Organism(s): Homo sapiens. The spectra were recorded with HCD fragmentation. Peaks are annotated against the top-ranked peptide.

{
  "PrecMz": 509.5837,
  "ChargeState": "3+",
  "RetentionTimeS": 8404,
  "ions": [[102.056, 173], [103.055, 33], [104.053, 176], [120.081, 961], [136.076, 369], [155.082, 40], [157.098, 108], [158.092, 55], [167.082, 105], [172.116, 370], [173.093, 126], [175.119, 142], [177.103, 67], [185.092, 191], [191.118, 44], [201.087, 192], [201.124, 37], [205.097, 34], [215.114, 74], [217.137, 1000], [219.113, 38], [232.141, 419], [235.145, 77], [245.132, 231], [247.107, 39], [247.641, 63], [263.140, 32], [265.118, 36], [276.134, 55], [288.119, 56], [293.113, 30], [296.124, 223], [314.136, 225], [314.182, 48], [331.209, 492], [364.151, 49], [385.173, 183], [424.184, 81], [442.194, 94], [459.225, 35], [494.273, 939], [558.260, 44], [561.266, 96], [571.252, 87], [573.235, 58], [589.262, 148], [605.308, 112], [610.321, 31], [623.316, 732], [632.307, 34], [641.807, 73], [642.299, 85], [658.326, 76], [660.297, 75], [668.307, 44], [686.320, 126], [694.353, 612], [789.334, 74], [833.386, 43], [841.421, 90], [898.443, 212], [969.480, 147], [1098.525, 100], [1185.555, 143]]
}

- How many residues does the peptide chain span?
  Length: 14 residues.

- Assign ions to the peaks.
  102.056 = immonium E, 104.053 = immonium M, 120.081 = immonium F, 136.076 = immonium Y, 157.098 = internal VG, 158.092 = y1-NH3, 167.082 = internal PS-H2O, 173.093 = internal EA-CO, 175.119 = y1, 177.103 = internal GF-CO, 185.092 = internal PS, 191.118 = internal FA-CO, 201.087 = internal EA, 205.097 = internal GF, 215.114 = y2-NH3, 217.137 = a2, 219.113 = internal FA, 232.141 = y2, 235.145 = internal YV-CO, 245.132 = b2, 247.641 = y4(2+), 263.140 = internal YV, 265.118 = internal EY-CO, 276.134 = internal AGF, 288.119 = internal SEA, 293.113 = internal EY, 296.124 = internal PSE-H2O, 314.136 = internal PSE, 314.182 = y3-NH3, 331.209 = y3, 364.151 = internal AEY, 385.173 = internal PSEA, 442.194 = internal PSEAG, 494.273 = y4, 558.260 = b5, 589.262 = internal PSEAGF, 605.308 = y5-H2O, 623.316 = y5, 641.807 = y12(2+), 658.326 = a7, 668.307 = b7-H2O, 686.320 = b7, 694.353 = y6, 833.386 = b8, 841.421 = y7, 898.443 = y8, 969.480 = y9, 1098.525 = y10, 1185.555 = y11

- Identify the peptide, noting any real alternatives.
  1. MLPSEAGFAEYVGR 0.99

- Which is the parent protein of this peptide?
  Thiosulfate sulfurtransferase (TST, Q16762), residues 74 to 87.

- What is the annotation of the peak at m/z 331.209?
  m/z 331.209 is y3: the last 3 residues (VGR), charge 1+.